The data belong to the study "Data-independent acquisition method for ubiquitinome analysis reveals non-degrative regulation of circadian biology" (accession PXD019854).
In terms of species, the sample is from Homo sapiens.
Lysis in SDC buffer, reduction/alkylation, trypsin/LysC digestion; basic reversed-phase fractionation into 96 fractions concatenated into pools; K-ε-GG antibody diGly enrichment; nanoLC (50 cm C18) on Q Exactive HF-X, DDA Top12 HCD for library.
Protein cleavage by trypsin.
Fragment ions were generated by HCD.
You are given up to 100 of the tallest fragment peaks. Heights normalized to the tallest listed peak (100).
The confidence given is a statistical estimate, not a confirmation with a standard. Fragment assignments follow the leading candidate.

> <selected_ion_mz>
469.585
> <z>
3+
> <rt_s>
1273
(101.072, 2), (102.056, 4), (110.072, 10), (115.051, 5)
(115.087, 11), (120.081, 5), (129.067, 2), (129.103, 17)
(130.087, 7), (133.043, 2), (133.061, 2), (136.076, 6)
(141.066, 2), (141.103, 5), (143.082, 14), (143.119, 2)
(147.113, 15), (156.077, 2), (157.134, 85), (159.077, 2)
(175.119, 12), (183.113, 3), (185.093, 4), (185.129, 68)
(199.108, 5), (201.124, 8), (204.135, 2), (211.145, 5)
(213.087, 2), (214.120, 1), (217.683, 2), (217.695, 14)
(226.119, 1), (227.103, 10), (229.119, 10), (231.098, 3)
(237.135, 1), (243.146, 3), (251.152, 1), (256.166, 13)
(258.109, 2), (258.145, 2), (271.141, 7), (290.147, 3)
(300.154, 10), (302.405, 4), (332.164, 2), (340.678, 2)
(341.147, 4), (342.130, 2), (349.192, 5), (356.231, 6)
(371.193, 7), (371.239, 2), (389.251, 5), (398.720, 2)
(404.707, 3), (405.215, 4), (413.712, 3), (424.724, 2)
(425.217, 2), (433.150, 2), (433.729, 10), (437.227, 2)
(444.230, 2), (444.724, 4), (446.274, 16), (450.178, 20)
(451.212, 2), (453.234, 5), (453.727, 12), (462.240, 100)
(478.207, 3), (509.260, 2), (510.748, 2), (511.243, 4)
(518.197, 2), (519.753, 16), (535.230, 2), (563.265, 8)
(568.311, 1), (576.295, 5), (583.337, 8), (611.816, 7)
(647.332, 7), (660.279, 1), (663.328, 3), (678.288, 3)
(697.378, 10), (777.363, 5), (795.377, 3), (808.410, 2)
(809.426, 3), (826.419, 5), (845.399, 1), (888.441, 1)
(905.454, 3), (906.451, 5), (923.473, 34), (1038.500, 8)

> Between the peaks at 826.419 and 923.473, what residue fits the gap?
Spacing 97.054 -> proline (P), residue mass 97.053.

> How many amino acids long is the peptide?
12 residues.

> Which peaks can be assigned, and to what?
* 462.240 = y7^2
* 157.134 = a2
* 185.129 = b2
* 923.473 = y7
* 129.103 = y1-18
* 519.753 = y8^2
* 446.274 = y3
* 147.113 = y1
* 143.082 = internal-AA
* 256.166 = b3
* 453.727 = y7-17^2
* 115.087 = internal-AA-28
* 300.154 = internal-ALD
* 229.119 = internal-LD
* 110.072 = imm H
* 227.103 = internal-PE
* 697.378 = y5
* 583.337 = y4
* 201.124 = internal-LD-28
* 1038.500 = y8
* 647.332 = y11^2
* 371.193 = internal-AALD
* 611.816 = y10^2
* 130.087 = y1-17
* 826.419 = y6
* 349.192 = y5^2
* 777.363 = internal-PENHGK[+114.0429]
* 453.234 = y7-18^2
* 576.295 = y9^2
* 199.108 = internal-PE-28
* 906.451 = y7-17
* 389.251 = y2
* 511.243 = y8-17^2
* 102.056 = imm E
* 341.147 = internal-PEN
* 185.093 = internal-DP-28
* 478.207 = internal-PENH
* 905.454 = y7-18
* 404.707 = y6-18^2
* 413.712 = y6^2
* 213.087 = internal-DP
* 437.227 = internal-HGK[+114.0429]
* 342.130 = internal-DPE
* 808.410 = y6-18
* 340.678 = y5-17^2
* 535.230 = internal-PENHG
* 510.748 = y8-18^2
* 371.239 = y2-18

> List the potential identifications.
IAALDPENHGK[+114.0429]K (0.99)